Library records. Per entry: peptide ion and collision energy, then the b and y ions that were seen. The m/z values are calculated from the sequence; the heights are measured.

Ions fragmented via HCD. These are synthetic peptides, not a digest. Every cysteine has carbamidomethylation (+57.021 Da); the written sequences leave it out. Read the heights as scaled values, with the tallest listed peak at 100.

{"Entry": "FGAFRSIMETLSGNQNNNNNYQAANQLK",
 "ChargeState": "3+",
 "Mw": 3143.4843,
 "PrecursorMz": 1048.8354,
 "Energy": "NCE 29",
 "peaks": [[147.1128, 3, "y1"], [260.1969, 4, "y2"], [388.2554, 2, "y3"], [502.2984, 4, "y4"], [573.3355, 6, "y5"], [644.3726, 8, "y6"], [772.4312, 5, "y7"], [779.4199, 3, "b7"], [910.4604, 4, "b8"], [935.4945, 6, "y8"], [1039.5029, 4, "b9"], [1049.5375, 100, "y9"], [1140.5507, 4, "b10"], [1163.5803, 3, "y10"], [1253.6348, 5, "b11"], [1277.6233, 4, "y11"]]}

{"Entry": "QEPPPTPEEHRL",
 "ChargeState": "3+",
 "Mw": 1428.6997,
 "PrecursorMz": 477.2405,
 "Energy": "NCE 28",
 "peaks": [[213.1346, 2, "y3^2"], [258.1085, 15, "b2"], [277.6559, 2, "y4^2"], [288.2030, 2, "y2"], [342.1772, 2, "y5^2"], [355.1612, 4, "b3"], [390.7036, 58, "y6^2"], [425.2619, 14, "y3"], [441.2274, 4, "y7^2"], [452.2140, 15, "b4"], [489.7538, 18, "y8^2"], [538.2802, 100, "y9^2"], [549.2667, 1, "b5"], [554.3045, 20, "y4"], [586.8066, 63, "y10^2"], [650.3144, 4, "b6"], [683.3471, 13, "y5"], [780.3999, 56, "y6"], [881.4476, 5, "y7"], [978.5003, 14, "y8"], [1075.5531, 3, "y9"]]}

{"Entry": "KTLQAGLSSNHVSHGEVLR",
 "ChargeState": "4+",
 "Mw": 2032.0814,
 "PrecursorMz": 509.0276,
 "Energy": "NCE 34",
 "peaks": [[175.1190, 75, "y1"], [230.1499, 11, "b2"], [236.1499, 7, "b4^2"], [271.6685, 9, "b5^2"], [288.2030, 16, "y2"], [345.1894, 11, "y9^3"], [355.7008, 16, "y6^2"], [387.2714, 22, "y3"], [399.2169, 12, "y7^2"], [441.2251, 10, "y12^3"], [448.7511, 8, "y8^2"], [471.2926, 12, "b4"], [478.9198, 9, "y13^3"], [516.3140, 8, "y4"], [517.2805, 18, "y9^2"], [521.6060, 8, "y15^3"], [573.3355, 50, "y5"], [599.3511, 38, "b6"], [617.8180, 35, "y11^2"], [635.6694, 27, "y18^3"], [661.3340, 100, "y12^2"], [710.3944, 12, "y6"], [717.8760, 13, "y13^2"], [746.3868, 28, "y14^2"], [781.9053, 37, "y15^2"], [797.4265, 60, "y7"], [896.4948, 27, "y8"]]}

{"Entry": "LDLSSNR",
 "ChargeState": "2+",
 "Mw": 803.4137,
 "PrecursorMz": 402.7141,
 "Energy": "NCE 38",
 "peaks": [[175.1190, 51, "y1"], [229.1183, 26, "b2"], [376.1939, 24, "y3"], [463.2259, 85, "y4"], [576.3100, 100, "y5"], [691.3369, 76, "y6"]]}

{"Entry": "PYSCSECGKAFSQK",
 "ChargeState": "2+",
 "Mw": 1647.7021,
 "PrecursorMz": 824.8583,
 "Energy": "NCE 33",
 "peaks": [[261.1234, 100, "b2"], [275.1714, 33, "y2"], [348.1554, 48, "b3"], [362.2034, 64, "y3"], [509.2718, 28, "y4"], [580.3090, 42, "y5"], [651.2843, 36, "y11^2"], [694.8003, 76, "y12^2"], [765.4254, 41, "y7"], [776.3320, 42, "y13^2"], [925.4560, 63, "y8"], [1140.4448, 37, "b10"], [1141.5306, 82, "y10"], [1301.5613, 39, "y11"], [1388.5933, 93, "y12"], [1551.6566, 26, "y13"]]}